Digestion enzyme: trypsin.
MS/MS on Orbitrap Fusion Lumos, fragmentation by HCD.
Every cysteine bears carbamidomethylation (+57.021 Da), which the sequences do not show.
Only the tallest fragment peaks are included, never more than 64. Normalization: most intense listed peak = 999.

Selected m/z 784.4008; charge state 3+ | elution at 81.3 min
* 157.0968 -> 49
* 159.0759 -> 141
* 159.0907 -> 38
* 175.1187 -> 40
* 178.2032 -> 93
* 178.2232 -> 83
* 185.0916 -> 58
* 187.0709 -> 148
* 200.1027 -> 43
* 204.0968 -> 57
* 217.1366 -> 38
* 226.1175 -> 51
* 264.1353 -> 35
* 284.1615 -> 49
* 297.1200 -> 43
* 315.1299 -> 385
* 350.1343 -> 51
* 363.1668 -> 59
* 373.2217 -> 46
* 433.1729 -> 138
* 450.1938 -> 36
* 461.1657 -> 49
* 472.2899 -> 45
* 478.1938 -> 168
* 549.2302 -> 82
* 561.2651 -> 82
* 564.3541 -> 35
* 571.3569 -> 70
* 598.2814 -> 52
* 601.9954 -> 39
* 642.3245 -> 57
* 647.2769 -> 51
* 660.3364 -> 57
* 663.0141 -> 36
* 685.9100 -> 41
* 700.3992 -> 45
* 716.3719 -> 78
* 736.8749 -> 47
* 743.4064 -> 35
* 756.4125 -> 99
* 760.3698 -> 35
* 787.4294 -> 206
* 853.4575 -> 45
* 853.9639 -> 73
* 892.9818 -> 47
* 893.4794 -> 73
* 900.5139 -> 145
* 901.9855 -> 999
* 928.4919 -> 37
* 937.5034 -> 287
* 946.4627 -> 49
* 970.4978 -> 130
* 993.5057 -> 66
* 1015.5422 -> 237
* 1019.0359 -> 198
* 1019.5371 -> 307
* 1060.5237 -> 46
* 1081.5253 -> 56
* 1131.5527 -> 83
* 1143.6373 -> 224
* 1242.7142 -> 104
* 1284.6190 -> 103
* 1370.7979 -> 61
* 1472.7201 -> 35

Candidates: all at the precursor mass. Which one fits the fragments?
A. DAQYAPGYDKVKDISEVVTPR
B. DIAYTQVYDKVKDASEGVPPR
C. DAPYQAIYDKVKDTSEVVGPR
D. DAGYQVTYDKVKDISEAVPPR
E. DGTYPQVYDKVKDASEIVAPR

A
Matching the b and y ions to the spectrum gives 20 for A, 1 for B, 4 for C, 2 for D and 1 for E.

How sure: almost certain
Labelled peaks: 901.99 -> y16²⁺, 315.13 -> b3, 1019.54 -> y18²⁺ isotope, 937.50 -> y17²⁺, 1015.54 -> y9, 1143.64 -> y10, 787.43 -> y7, 1019.04 -> y18²⁺, 478.19 -> b4, 187.07 -> b2, 900.51 -> y8, 159.08 -> a2, 433.17 -> internal-PGYD, 1242.71 -> y11, 549.23 -> b5, 561.27 -> internal-PGYDK, 853.96 -> y15²⁺ isotope, 893.48 -> y16-NH3²⁺, 571.36 -> y5, 1370.80 -> y12, 363.17 -> internal-AQY, 660.34 -> internal-PGYDKV, 226.12 -> internal-APG, 461.17 -> b4-NH3, 892.98 -> y16-H2O²⁺, 373.22 -> y3, 700.40 -> y6, 853.46 -> y15²⁺, 472.29 -> y4, 297.12 -> b3-H2O, 200.10 -> internal-AQ, 685.91 -> y12²⁺, 175.12 -> y1, 928.49 -> y17-H2O²⁺